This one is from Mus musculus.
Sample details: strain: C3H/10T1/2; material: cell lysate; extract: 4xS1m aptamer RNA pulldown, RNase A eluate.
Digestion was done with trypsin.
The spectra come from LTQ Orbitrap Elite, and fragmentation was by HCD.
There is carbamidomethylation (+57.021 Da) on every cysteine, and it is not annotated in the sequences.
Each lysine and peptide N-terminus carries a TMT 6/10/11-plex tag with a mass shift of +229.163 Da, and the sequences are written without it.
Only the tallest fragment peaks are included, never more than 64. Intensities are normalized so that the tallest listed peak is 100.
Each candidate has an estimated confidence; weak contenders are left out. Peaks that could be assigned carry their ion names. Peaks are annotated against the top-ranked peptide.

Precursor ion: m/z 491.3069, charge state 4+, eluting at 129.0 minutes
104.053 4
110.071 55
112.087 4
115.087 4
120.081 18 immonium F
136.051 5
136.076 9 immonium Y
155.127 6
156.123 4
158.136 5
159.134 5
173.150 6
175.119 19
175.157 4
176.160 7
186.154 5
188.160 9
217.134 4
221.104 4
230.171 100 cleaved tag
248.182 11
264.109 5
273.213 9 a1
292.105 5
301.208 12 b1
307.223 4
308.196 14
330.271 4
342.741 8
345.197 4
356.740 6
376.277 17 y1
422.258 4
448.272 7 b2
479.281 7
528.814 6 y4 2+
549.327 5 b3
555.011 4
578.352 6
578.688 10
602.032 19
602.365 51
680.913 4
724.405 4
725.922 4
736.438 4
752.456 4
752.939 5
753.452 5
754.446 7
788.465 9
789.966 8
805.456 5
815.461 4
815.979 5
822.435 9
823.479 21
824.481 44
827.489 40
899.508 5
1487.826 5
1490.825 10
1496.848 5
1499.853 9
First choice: AFTKYCKK
Certainty: strong, 90%
Also possible: nothing close
Modifications: only the fixed ones
Monoisotopic mass: 1961.1944 Da
Precursor error: +2.1 ppm
Explained intensity: 25%
Bond coverage: 5 of 7
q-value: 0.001
From protein: Large ribosomal subunit protein uL3 (Rpl3, P27659)
Location: 129-136
Species: Mus musculus
Measured neutral mass: 1961.198 Da
Stretches of unproven order: Y5-K7